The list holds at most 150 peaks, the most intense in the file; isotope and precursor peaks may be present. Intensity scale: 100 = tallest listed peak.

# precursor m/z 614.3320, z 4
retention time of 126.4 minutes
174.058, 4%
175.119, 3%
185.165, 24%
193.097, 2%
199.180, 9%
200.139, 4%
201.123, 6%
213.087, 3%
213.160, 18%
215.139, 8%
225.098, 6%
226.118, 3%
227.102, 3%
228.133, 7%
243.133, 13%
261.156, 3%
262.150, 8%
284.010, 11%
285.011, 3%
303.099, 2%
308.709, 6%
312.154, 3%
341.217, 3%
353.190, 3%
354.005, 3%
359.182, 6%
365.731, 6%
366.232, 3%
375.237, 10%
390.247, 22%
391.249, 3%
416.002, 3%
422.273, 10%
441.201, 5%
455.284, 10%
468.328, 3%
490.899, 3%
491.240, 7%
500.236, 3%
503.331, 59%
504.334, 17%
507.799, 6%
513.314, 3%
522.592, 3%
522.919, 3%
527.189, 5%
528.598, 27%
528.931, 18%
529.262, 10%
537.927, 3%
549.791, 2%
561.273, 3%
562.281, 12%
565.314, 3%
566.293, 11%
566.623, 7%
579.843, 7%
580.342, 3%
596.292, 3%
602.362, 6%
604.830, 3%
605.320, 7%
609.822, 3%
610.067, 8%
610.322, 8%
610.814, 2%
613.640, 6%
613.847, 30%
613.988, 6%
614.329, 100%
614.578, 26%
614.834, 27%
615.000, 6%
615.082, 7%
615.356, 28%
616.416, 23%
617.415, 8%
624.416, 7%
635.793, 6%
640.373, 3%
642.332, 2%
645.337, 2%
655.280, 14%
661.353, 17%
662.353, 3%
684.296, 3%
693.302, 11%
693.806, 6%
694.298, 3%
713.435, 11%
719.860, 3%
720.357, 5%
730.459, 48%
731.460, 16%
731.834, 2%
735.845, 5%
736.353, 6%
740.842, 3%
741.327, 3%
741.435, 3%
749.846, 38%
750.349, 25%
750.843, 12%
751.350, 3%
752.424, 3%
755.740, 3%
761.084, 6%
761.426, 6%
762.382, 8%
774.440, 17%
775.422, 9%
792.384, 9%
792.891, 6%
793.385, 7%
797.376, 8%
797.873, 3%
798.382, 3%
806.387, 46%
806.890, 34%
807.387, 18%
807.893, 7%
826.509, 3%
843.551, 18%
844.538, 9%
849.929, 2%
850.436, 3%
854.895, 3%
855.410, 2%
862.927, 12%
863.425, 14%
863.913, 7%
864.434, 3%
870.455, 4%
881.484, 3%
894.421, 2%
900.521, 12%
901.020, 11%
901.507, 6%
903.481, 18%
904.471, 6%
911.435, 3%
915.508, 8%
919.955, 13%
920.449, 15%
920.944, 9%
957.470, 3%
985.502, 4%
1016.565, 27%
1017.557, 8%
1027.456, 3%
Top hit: [Acetyl]-MESHKPSTSKDDLILNIISRK (confidence 0.99)
Formula: C105H180N30O35S; Mass error: +1.7 ppm; Share of listed intensity explained: 56%; Bonds covered: 13 of 20; Protein: Transmembrane protein 126A (Tmem126a, Q9D8Y1); Location: 1-21; Protein's organism: Mus musculus; Order not fixed by the main ion series: S3-H4, P6-S9, K10-D11, S19-K21
Matched peaks: {"390.247": "y3", "503.331": "y4", "616.416": "y5", "308.709": "y5^2+", "730.459": "y6", "365.731": "y6^2+", "843.551": "y7", "422.273": "y7^2+", "900.521": "y16^2+", "761.084": "y20^3+", "174.058": "b1", "303.099": "b2", "527.189": "b4", "655.280": "b5", "1027.456": "b9", "635.793": "b11^2+", "693.302": "b12^2+", "749.846": "b13^2+", "500.236": "b13^3+", "806.387": "b14^2+", "537.927": "b14^3+", "862.927": "b15^2+", "919.955": "b16^2+", "713.435": "y6-NH3", "826.509": "y7-NH3", "684.296": "b12-H2O^2+", "740.842": "b13-H2O^2+", "741.327": "b13-NH3^2+", "797.376": "b14-H2O^2+", "911.435": "b16-NH3^2+", "609.822": "parent-H2O^4+", "610.067": "parent-NH3^4+", "614.329": "parent^4+", "200.139": "internal-LN-CO", "201.123": "internal-IS", "225.098": "internal-SH", "228.133": "internal-LN", "341.217": "internal-ILN", "353.190": "internal-SHK", "455.284": "internal-DLIL", "366.232": "y6^2+ isotope", "391.249": "y3 isotope", "504.334": "y4 isotope", "610.322": "parent-NH3^4+ isotope", "614.578": "parent^4+ isotope", "614.834": "parent^4+ 2nd isotope", "615.082": "parent^4+ 3rd isotope", "617.415": "y5 isotope", "693.806": "b12^2+ isotope", "731.460": "y6 isotope", "750.349": "b13^2+ isotope", "797.873": "b14-H2O^2+ isotope", "806.890": "b14^2+ isotope", "807.387": "b14^2+ 2nd isotope", "807.893": "b14^2+ 3rd isotope", "863.425": "b15^2+ isotope", "901.020": "y16^2+ isotope", "920.449": "b16^2+ isotope", "920.944": "b16^2+ 2nd isotope"}

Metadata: Organism of origin: Mus musculus. Sample details: material: primary hepatocytes; genotype: liver-specific Cluh knockout. Enzyme used for proteolysis: trypsin. Acquisition: HCD on Q Exactive.